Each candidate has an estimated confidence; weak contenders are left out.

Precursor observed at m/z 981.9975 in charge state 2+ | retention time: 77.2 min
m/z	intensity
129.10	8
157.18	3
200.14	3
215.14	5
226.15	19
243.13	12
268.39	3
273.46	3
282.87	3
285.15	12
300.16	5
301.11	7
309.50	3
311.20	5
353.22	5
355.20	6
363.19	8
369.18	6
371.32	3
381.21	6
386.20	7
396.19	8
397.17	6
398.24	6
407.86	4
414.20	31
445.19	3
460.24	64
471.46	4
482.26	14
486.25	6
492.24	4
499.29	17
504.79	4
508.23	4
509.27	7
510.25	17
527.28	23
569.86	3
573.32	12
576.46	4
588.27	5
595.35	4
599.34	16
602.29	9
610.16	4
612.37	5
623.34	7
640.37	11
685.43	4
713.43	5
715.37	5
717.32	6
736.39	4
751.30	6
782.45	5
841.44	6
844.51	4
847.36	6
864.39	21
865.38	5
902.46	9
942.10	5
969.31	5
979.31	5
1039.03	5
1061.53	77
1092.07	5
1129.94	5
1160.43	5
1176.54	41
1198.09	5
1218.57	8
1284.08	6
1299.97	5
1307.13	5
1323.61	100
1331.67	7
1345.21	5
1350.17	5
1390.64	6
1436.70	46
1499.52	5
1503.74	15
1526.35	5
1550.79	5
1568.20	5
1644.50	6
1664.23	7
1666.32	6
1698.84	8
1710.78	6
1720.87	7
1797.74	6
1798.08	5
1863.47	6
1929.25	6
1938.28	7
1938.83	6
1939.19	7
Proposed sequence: IEGNLIFDPNNYLPKES
Probability correct: 0.99
Monoisotopic mass: 1961.9735 Da | Mass error: +3.6 ppm | Matched intensity: 60% | Bond coverage: 11 of 16 | Species: Homo sapiens | Order taken from the database: I1-E2, P9-N11, K15-S17
Peak identities:
1323.61 → y11
1061.53 → y9
460.24 → y4
1436.70 → y12
1176.54 → y10
414.20 → b4
527.28 → b5
226.15 → internal PK
499.29 → a5
510.25 → b5-NH3
1503.74 → b13
243.13 → b2
285.15 → internal GNL
573.32 → y5
640.37 → b6
602.29 → internal PNNYL
902.46 → b8
363.19 → y3
396.19 → b4-H2O
301.11 → internal EGN
386.20 → a4
509.27 → b5-H2O
623.34 → b6-NH3
355.20 → internal PKE
398.24 → internal GNLI
397.17 → b4-NH3
612.37 → a6
300.16 → b3
215.14 → a2
736.39 → y6

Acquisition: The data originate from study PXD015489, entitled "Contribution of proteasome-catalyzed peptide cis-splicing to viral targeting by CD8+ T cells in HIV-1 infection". Sample source (organism): Homo sapiens. Cells lysed, HLA-I complexes immunoprecipitated with W6/32, peptides acid-eluted, RP-HPLC fractionated (odd/even pools without beta2-microglobulin), label-free LC-MS/MS on Orbitrap Fusion Lumos with de novo sequencing. Conditions of this sample: strain: C8166; material: T cell line cells; treatment: HIV-1 IIIB infection; extract: HLA class I-bound peptides (W6/32 immunoprecipitation). Prep note: protease digestion skipped. The instrument in this experiment was Orbitrap Fusion Lumos.